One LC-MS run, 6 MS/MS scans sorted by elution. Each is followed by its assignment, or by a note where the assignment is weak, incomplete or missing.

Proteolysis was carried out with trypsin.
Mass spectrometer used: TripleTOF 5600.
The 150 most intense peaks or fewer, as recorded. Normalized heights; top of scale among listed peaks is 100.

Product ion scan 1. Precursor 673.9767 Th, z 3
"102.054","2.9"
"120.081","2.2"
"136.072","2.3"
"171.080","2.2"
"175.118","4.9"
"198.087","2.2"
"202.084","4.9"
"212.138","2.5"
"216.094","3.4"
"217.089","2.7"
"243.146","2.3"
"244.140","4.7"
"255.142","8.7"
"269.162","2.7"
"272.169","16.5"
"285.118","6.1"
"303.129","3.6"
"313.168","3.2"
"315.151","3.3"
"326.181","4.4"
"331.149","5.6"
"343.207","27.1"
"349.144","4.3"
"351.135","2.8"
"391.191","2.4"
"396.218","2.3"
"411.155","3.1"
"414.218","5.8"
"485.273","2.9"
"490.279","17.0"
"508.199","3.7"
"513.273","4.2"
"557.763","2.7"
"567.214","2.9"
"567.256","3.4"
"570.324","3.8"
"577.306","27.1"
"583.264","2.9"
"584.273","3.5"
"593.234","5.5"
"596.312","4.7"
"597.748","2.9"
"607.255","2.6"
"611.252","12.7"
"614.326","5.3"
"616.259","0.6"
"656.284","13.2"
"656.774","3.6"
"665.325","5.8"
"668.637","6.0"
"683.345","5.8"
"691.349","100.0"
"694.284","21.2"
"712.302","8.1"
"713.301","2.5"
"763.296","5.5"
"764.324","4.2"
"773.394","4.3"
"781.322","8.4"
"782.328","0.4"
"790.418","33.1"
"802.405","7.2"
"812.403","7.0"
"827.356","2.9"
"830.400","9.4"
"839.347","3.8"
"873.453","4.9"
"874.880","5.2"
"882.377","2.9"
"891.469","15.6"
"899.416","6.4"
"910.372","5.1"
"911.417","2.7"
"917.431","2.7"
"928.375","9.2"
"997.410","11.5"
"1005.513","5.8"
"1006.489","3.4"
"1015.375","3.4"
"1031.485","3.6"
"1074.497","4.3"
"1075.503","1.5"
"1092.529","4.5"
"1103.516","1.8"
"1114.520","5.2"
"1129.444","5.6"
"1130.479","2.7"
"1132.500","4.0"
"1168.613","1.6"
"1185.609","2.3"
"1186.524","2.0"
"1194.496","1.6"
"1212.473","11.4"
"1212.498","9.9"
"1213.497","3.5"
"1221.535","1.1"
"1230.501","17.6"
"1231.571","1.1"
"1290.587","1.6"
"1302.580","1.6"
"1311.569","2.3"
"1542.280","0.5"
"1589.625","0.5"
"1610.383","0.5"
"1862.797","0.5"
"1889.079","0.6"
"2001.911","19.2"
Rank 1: RSS(ph)TVTSESNTVNSFAPR
Assignment confidence: favoured, 75%
Lower-ranked matches: RSST(ph)VTSESNTVNSFAPR (outside chance, 15%); RS(ph)STVTSESNTVNSFAPR (outside chance, 5%)
Identified fragments for the first candidate: immonium E = 102.054, immonium F = 120.081, y1 = 175.118, b2 = 244.140, y2-NH3 = 255.142, y2 = 272.169, int(SNT-H2O) = 285.118, int(SNT) = 303.129, y3-NH3 = 326.181, y3 = 343.207, y4 = 490.279, b9(2+) = 508.199, b5-H3PO4 = 513.273, y5 = 577.306, b5-H2O = 593.234, b5 = 611.252, b6-H3PO4 = 614.326, b12-H2O(2+) = 656.284, b12-NH3(2+) = 656.774, y6 = 691.349, b6-H2O = 694.284, b6 = 712.302, b6 M+1 = 713.301, y7-NH3 = 773.394, b7-H2O = 781.322, b7-H2O M+1 = 782.328, y7 = 790.418, b8-H3PO4 = 830.400, b15(2+) = 839.347, y8-H2O = 873.453, b16(2+) = 874.880, y8 = 891.469, b8-H2O = 910.372, b9-H3PO4 = 917.431, b8 = 928.375, b9-H2O = 997.410, y9 = 1005.513, b10-H3PO4 = 1031.485, y10 = 1092.529, b10 = 1129.444, b11-H3PO4 = 1132.500, b11-H2O = 1212.498, b11-H2O M+1 = 1213.497, b11 = 1230.501, b12-H3PO4 = 1231.571, y12-H2O = 1290.587, b12-H2O = 1311.569

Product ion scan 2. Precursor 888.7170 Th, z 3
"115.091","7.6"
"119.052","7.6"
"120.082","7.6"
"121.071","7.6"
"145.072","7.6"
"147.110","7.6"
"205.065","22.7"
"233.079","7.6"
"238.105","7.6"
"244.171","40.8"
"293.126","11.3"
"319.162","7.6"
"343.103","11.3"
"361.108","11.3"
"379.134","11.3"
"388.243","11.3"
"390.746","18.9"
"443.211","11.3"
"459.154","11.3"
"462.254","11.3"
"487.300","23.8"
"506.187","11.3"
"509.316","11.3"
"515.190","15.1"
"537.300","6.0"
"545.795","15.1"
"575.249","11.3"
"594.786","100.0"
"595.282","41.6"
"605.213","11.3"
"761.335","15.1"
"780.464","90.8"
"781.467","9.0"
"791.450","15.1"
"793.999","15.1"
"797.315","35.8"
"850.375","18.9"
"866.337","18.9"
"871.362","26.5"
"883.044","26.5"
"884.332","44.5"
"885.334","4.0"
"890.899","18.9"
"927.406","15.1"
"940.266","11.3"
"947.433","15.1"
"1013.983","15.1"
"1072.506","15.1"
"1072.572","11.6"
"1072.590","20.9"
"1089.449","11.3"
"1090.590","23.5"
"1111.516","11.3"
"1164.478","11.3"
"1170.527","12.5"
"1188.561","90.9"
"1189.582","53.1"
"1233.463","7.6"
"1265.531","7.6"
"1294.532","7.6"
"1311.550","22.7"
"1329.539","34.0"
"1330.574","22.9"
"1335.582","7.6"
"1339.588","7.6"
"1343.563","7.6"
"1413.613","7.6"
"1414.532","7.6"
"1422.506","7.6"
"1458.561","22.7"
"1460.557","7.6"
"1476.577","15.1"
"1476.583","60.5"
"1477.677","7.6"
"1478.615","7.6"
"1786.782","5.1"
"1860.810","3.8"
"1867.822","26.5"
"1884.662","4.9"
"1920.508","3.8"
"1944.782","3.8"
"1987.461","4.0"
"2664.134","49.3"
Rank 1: M(ox)GSSPYGTSPGGSFM(ox)PGSS(ph)PPVGSVPK
Assignment confidence: favoured, 70%
Lower-ranked matches: M(ox)GSSPYGTSPGGSFM(ox)PGS(ph)SPPVGSVPK (outside chance, 15%)
Identified fragments for the first candidate: immonium F = 120.082, y1 = 147.110, b2 = 205.065, b4 = 379.134, int(PPVGSV) = 537.300, y12-H3PO4(2+) = 545.795, b6-CH4SO = 575.249, y12(2+) = 594.786, y8 = 780.464, y8 M+1 = 781.467, b8 = 797.315, b9-H2O = 866.337, p-NH3(3+) = 883.044, b9 = 884.332, b9 M+1 = 885.334, y18(2+) = 890.899, y12-H3PO4 = 1090.590, b13-H2O = 1164.478, y12 = 1188.561, b14-CH4SO = 1265.531, b14-H2O = 1311.550, b14 = 1329.539, y13 = 1335.582, b15-H2O = 1458.561, b15 = 1476.577, y19 = 1867.822, b19 = 1884.662, p = 2664.134

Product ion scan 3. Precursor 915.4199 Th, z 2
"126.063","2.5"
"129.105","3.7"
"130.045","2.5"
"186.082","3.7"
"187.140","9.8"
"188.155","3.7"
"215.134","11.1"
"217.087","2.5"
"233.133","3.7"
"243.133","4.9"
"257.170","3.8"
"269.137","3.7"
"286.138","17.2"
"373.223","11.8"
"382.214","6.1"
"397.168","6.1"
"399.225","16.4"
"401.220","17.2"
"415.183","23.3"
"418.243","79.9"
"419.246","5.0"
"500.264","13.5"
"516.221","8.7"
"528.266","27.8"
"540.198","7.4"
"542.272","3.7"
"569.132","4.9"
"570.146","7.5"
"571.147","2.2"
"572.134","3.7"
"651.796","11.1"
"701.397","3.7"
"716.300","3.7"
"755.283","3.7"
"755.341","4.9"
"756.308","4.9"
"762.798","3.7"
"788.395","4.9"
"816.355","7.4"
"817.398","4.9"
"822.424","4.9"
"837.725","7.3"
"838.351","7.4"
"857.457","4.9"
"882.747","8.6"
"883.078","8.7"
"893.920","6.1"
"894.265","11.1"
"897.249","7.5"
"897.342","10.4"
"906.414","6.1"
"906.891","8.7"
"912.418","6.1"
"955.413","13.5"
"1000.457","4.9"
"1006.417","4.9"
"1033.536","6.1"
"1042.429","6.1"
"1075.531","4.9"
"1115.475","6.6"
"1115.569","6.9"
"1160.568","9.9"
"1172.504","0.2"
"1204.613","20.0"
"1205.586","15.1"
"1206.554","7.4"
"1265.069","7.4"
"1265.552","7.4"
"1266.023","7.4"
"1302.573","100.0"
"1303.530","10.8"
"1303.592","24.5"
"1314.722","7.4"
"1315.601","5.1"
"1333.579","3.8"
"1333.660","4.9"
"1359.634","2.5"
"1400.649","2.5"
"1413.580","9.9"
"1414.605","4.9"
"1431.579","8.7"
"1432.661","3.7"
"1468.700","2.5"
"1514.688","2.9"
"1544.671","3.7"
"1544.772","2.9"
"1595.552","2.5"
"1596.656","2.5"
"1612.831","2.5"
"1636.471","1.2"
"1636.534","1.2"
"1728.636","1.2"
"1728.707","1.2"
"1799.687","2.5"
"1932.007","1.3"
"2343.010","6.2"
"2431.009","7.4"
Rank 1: GVEIEPYSSLNTS(ph)PTR
Assignment confidence: favoured, 75%
Lower-ranked matches: GVEIEPYSSLNT(ph)SPTR (outside chance, 10%)
Identified fragments for the first candidate: b3 = 286.138, y3 = 373.223, b4 = 399.225, b5 = 528.266, y11(2+) = 651.796, y12(2+) = 716.300, b7 = 788.395, y8-H3PO4 = 857.457, p-H2O(2+) = 906.414, p-NH3(2+) = 906.891, y8 = 955.413, b10 = 1075.531, y11-H3PO4 = 1204.613, y11 = 1302.573, y12-H3PO4 = 1333.660, b13-H3PO4 = 1359.634, y12-H2O = 1413.580, y12-NH3 = 1414.605, y13 = 1544.671

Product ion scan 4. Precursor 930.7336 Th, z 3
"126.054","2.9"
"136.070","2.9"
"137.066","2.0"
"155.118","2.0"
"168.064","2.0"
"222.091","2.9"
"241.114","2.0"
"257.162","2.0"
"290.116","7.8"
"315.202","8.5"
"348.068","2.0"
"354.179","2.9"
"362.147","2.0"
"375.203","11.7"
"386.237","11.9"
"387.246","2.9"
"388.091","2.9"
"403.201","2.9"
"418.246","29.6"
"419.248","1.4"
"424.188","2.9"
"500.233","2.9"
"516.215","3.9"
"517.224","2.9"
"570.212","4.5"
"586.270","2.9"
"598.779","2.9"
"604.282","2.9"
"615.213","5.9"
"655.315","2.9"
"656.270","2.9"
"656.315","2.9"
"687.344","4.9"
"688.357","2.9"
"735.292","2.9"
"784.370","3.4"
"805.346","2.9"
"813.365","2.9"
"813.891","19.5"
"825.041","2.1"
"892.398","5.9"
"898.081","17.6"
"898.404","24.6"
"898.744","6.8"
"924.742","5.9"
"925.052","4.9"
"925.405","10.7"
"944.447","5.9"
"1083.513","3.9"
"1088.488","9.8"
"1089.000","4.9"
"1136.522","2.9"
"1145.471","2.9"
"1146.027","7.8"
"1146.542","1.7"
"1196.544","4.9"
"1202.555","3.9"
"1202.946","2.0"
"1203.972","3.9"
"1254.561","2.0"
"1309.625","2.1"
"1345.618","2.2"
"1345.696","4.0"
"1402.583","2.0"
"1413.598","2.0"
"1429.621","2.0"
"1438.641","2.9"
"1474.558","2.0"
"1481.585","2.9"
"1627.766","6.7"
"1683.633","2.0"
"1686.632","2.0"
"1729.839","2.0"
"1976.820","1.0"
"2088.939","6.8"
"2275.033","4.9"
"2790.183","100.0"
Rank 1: YGS(ph)LNSSNTGYQELNGNHSWDAPAK
Assignment confidence: secure, 99%
Explained intensity: 48%
Identified fragments: b3-H3PO4 = 290.116, y3 = 315.202, y4 = 386.237, b3 = 388.091, b4-H3PO4 = 403.201, y11(2+) = 598.779, b6-H3PO4 = 604.282, b5 = 615.213, y12(2+) = 655.315, y6 = 687.344, b8-H3PO4 = 805.346, p-H3PO4(3+) = 898.081, p-H2O(3+) = 924.742, p-NH3(3+) = 925.052, y17(2+) = 944.447, y20(2+) = 1088.488, y21-H2O(2+) = 1136.522, b20(2+) = 1145.471, y11 = 1196.544, b12-H3PO4 = 1254.561, y12 = 1309.625, b13 = 1481.585, y19 = 2088.939, p = 2790.183

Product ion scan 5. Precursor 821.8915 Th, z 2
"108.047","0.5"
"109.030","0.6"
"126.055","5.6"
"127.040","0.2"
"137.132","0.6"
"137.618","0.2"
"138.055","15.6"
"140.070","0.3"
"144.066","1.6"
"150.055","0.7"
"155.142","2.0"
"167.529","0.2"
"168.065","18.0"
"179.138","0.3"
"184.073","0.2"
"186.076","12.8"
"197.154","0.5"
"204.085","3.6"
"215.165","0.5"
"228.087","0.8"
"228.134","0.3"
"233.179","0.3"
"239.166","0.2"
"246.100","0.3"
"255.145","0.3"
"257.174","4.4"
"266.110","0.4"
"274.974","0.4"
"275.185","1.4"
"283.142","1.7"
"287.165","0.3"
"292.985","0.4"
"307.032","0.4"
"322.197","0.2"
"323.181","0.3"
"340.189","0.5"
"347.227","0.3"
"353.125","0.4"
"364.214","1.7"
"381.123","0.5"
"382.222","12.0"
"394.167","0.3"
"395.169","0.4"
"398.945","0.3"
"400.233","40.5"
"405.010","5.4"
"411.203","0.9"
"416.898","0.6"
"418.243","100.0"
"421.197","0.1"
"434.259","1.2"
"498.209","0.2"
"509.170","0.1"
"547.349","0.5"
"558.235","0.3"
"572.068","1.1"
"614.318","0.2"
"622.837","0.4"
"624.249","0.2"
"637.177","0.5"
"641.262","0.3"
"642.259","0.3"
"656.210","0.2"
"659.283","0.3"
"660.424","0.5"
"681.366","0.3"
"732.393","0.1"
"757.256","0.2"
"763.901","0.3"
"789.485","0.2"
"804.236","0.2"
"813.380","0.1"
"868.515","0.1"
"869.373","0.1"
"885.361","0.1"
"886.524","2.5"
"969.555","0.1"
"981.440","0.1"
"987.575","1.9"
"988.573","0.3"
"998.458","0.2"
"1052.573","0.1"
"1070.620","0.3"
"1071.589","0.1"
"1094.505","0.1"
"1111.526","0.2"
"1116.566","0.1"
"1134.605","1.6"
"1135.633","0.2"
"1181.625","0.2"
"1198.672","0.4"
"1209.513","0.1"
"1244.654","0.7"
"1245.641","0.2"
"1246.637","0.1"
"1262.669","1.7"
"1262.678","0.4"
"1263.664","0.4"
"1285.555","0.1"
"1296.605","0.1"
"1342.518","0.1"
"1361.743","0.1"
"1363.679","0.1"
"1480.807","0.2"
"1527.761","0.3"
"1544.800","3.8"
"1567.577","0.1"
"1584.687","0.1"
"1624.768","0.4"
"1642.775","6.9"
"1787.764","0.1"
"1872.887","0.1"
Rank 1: S(ph)NVQM(ox)TPELLSSIK
Assignment confidence: probable, 90%
Explained intensity: 9%
Identified fragments: b2-H3PO4 = 184.073, b3-H3PO4 = 283.142, y3 = 347.227, a3 = 353.125, b3 = 381.123, b4-H3PO4 = 411.203, y4 = 434.259, b4 = 509.170, y5 = 547.349, b5-H3PO4 = 558.235, y11-H2O(2+) = 622.837, b5 = 656.210, b6-H3PO4 = 659.283, y6 = 660.424, y12(2+) = 681.366, b6 = 757.256, p-NH3(2+) = 813.380, y8-H2O = 868.515, y8 = 886.524, y9-H2O = 969.555, y9 = 987.575, y9 M+1 = 988.573, b9-H3PO4 = 998.458, y10 = 1134.605, y11-CH4SO = 1198.672, b10 = 1209.513, y11-H2O = 1244.654, y11-NH3 = 1245.641, y11-NH3 M+1 = 1246.637, y11 = 1262.669, y11 M+1 = 1263.664, y12 = 1361.743, p = 1642.775

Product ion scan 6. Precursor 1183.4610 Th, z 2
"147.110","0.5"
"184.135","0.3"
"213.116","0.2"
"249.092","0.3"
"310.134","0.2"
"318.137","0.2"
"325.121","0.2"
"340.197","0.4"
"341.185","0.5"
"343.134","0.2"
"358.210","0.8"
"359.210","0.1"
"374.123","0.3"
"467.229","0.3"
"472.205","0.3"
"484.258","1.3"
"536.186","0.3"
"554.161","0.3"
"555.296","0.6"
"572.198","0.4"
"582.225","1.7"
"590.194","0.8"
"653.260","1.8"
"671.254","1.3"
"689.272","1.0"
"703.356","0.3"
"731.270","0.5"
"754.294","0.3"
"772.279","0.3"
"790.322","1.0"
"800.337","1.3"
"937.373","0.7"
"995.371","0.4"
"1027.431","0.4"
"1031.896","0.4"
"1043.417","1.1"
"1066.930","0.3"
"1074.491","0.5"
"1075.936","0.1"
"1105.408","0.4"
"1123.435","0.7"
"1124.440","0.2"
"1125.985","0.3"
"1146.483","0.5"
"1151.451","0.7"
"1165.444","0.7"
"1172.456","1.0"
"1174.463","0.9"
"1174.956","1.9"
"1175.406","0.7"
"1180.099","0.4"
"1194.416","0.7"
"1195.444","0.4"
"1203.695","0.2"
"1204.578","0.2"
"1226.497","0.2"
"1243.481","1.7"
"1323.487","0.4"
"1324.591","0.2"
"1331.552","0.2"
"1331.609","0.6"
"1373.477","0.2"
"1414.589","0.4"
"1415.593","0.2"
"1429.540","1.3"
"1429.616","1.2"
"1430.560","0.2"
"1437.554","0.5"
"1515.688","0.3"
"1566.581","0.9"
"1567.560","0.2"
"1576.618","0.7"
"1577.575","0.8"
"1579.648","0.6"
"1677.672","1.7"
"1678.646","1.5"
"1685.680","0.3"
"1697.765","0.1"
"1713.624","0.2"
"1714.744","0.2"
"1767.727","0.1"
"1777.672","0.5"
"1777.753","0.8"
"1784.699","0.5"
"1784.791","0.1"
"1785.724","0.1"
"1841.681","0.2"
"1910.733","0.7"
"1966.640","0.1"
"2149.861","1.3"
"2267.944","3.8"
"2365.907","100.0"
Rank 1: SESGGGDVTM(ox)GEAENEFAGS(ph)PNK
Assignment confidence: probable, 90%
Explained intensity: 86%
Identified fragments: y1 = 147.110, y3-H2O = 340.197, y3-NH3 = 341.185, y3 = 358.210, y3 M+1 = 359.210, y5-H3PO4 = 484.258, y6-H3PO4 = 555.296, b7-H2O = 572.198, y5 = 582.225, b7 = 590.194, y6 = 653.260, b8-H2O = 671.254, b8 = 689.272, b9 = 790.322, y7 = 800.337, b10 = 937.373, y20(2+) = 1031.896, y9 = 1043.417, y10-H3PO4 = 1074.491, b12-H2O = 1105.408, b12 = 1123.435, b12 M+1 = 1124.440, p-CH4SO(2+) = 1151.451, y10 = 1172.456, p-H2O(2+) = 1174.463, p-NH3(2+) = 1174.956, y11 = 1243.481, b14 = 1323.487, y13 = 1429.540, b15 = 1437.554, b16 = 1566.581, y14 = 1576.618, y15-H3PO4 = 1579.648, y15 = 1677.672, b17 = 1713.624, b18 = 1784.699, b19 = 1841.681, b20-H3PO4 = 1910.733, y21 = 2149.861, p = 2365.907